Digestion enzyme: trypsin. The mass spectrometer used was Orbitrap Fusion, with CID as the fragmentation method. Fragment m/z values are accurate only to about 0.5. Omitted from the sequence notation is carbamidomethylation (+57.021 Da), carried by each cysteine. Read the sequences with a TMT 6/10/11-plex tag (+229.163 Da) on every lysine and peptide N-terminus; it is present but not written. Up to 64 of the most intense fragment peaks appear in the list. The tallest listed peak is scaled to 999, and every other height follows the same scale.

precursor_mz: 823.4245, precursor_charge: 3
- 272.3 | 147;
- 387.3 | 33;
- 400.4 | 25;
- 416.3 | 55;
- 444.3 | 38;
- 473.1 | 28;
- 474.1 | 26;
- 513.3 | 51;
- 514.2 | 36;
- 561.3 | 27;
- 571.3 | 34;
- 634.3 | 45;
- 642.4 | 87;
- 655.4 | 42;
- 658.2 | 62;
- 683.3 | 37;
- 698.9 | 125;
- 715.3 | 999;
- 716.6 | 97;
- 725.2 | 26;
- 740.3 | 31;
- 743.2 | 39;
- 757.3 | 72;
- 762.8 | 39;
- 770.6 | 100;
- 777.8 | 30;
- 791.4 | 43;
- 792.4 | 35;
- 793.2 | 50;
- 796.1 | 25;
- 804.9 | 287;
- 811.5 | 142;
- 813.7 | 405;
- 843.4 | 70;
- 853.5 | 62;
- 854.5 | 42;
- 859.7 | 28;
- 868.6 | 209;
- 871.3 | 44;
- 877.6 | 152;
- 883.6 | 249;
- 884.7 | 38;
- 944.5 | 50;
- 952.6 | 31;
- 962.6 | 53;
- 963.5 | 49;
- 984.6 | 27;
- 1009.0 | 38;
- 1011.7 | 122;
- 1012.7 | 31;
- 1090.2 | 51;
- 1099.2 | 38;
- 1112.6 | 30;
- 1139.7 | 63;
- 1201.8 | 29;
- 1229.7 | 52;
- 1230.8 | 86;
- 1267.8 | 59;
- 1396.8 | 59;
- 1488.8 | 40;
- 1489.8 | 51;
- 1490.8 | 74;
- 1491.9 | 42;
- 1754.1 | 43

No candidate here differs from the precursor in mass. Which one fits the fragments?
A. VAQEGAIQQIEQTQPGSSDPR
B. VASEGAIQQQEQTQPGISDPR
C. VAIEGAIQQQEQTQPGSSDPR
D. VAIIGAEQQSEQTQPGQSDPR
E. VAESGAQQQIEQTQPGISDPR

C, namely VAIEGAIQQQEQTQPGSSDPR. The matched b and y ions number 15 for A, 4 for B, 21 for C, 11 for D and 4 for E.

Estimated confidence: 99%
Ion assignments: 272.3 y2, 387.3 y3, 561.3 y5, 715.3 y7, 843.4 y8, 944.5 y9, 400.4 b2, 513.3 b3, 642.4 b4, 770.6 b6, 883.6 b7, 1011.7 b8, 1139.7 b9, 1267.8 b10, 634.3 b10++, 1396.8 b11, 698.9 b11++, 813.7 b13++, 1754.1 b14, 877.6 b14++, 1099.2 b19++, 868.6 b14-H2O++, 1090.2 b19-H2O++, 804.9 b13-H2O++ or b13-NH3++, 884.7 b7 13C, 1012.7 b8 13C